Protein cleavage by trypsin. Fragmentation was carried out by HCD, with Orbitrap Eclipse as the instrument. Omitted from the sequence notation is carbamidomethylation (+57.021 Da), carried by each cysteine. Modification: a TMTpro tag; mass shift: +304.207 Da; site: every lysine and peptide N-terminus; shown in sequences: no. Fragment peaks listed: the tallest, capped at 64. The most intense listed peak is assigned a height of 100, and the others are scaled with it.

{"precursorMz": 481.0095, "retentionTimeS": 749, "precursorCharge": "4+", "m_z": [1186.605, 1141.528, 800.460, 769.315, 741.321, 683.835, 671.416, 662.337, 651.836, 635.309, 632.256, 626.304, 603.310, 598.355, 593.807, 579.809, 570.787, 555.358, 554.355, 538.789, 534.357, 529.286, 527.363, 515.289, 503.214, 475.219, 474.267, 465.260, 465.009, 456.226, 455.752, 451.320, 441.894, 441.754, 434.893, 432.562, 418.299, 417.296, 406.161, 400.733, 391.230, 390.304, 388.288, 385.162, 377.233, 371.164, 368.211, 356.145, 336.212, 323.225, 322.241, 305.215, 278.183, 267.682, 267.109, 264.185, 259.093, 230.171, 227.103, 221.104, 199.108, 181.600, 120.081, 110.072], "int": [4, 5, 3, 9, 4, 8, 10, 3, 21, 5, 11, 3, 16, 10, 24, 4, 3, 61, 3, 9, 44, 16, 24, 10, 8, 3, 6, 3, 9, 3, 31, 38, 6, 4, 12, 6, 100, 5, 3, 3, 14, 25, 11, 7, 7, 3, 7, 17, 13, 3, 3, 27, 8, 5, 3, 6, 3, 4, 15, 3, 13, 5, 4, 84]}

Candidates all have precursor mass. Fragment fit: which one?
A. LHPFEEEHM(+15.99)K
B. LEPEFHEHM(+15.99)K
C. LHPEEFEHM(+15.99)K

C - LHPEEFEHM(+15.99)K. The b and y ion matches total 14 for A, 9 for B and 17 for C.

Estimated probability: 0.99
Peak labels:
| m/z | ion |
|---|---|
| 418.299 | b1 |
| 110.072 | imm H |
| 555.358 | b2 |
| 534.357 | y2-64 |
| 451.320 | y1 |
| 455.752 | b5^2 |
| 305.215 | intact tag |
| 390.304 | a1 |
| 593.807 | b7^2 |
| 527.363 | a2 |
| 651.836 | y8-64^2 |
| 356.145 | internal-PEE |
| 603.310 | y7-64^2 |
| 529.286 | b6^2 |
| 227.103 | internal-PE |
| 391.230 | b4^2 |
| 199.108 | internal-PE-28 |
| 336.212 | y3-64^2 |
| 632.256 | internal-PEEFE |
| 598.355 | y2 |
| 671.416 | y3-64 |
| 538.789 | y6-64^2 |
| 769.315 | internal-PEEFEH |
| 465.009 | prec-64^4 |
| 503.214 | internal-PEEF |
| 278.183 | b2^2 |
| 683.835 | y8^2 |
| 368.211 | y3^2 |
| 441.894 | b8^3 |
| 635.309 | y7^2 |
| 1186.605 | b7 |
| 120.081 | imm F |
| 570.787 | y6^2 |
| 267.109 | internal-EH |
| 456.226 | y8^3 |
| 662.337 | b8^2 |
| 406.161 | internal-EEF |
| 465.260 | prec-64^4 13C |
| 626.304 | y7-18^2 |
| 800.460 | y4-64 |
| 259.093 | internal-EE |